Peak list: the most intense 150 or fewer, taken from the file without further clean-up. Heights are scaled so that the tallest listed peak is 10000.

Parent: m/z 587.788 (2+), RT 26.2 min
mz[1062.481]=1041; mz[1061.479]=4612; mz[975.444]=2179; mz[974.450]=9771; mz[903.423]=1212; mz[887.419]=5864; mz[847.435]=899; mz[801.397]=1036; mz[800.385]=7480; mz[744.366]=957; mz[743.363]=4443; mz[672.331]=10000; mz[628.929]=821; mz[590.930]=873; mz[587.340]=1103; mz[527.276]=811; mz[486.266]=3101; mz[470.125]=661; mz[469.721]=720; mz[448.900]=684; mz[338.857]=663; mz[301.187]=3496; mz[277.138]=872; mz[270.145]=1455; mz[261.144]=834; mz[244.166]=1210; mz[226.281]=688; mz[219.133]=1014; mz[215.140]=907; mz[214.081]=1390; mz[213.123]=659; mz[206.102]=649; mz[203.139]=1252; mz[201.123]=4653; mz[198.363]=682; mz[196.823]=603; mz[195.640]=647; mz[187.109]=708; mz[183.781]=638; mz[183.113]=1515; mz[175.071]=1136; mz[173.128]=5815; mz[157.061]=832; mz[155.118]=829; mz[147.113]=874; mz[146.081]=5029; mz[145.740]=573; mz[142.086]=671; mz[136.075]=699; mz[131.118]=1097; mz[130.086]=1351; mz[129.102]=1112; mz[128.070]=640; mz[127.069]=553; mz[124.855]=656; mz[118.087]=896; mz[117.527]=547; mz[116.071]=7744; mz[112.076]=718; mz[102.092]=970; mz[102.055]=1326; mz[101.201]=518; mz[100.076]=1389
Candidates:
* LSSSGAGEGQGPK, probability 99%
Elemental formula: C47H79N15O20 | Source protein: Bifunctional glutamate/proline--tRNA ligase (EPRS1, P07814) | Protein positions: 997-1009 | Neutral mass: 1173.561 Da
Assigned peaks: [(102.055, "imm. E"), (129.102, "y1-H2O+"), (130.086, "y1-NH3+"), (147.113, "y1+"), (157.061, "int(SS-H2O)"), (173.128, "a2+"), (175.071, "int(SS)"), (183.113, "b2-H2O+"), (201.123, "b2+"), (244.166, "y2+"), (270.145, "b3-H2O+"), (301.187, "y3+"), (486.266, "y5+"), (672.331, "y7+"), (743.363, "y8+"), (744.366, "y8+ M+1"), (800.385, "y9+"), (887.419, "y10+"), (974.450, "y11+"), (1061.479, "y12+"), (1062.481, "y12+ M+1")]

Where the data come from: The origin of the sample is Homo sapiens. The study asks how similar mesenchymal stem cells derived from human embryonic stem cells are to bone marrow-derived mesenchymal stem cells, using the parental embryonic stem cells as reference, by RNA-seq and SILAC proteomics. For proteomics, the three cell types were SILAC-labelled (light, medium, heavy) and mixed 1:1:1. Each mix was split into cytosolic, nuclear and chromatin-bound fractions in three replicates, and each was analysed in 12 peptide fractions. Spectra were acquired by HCD fragmentation.